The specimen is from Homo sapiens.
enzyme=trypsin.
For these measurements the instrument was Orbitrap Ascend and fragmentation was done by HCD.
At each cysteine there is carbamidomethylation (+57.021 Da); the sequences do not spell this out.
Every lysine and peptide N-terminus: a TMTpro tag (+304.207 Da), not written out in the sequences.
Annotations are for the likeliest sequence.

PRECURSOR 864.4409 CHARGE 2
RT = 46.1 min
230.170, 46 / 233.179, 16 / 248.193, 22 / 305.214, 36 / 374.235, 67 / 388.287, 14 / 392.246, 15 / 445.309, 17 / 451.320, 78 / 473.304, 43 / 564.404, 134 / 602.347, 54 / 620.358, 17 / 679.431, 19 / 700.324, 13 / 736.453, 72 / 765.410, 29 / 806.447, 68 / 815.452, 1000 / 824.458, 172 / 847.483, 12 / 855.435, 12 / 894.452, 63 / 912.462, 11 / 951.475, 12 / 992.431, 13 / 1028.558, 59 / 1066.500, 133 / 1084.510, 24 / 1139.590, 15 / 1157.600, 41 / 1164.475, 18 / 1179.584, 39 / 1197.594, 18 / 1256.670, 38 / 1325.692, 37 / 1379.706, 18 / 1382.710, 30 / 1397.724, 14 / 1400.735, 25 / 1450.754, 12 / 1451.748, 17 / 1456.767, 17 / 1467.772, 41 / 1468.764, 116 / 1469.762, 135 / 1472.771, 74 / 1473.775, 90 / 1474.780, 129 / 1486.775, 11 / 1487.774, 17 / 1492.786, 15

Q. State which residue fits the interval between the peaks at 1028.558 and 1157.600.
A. The gap amounts to 129.042; the matching residue is glutamate (E) at residue mass 129.043.

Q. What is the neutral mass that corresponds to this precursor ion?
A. Subtract 1.00728 from the m/z and multiply the result by 2: 1726.867 Da.

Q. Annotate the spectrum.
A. intact tag 305.214, y1 451.320, b2-H3PO4 473.304, y2 564.404, b3-H3PO4 602.347, y3 679.431, b3 700.324, y4 736.453, b4-H3PO4 765.410, p-H3PO4^2 815.452, y5-H2O 847.483, p-H2O^2 855.435, b5-H3PO4 894.452, b6-H3PO4 951.475, b5 992.431, y6 1028.558, b7-H3PO4 1066.500, y7-H2O 1139.590, y7 1157.600, b7 1164.475, b8-H3PO4 1179.584, y8 1256.670

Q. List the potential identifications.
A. S(+79.97)VEYEGDLK (very strong)

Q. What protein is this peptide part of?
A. TP53-binding protein 1 (TP53BP1, Q12888), residues 809 to 817.

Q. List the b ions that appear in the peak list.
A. b3, b5 and b7.

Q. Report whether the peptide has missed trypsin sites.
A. Missed sites: 0.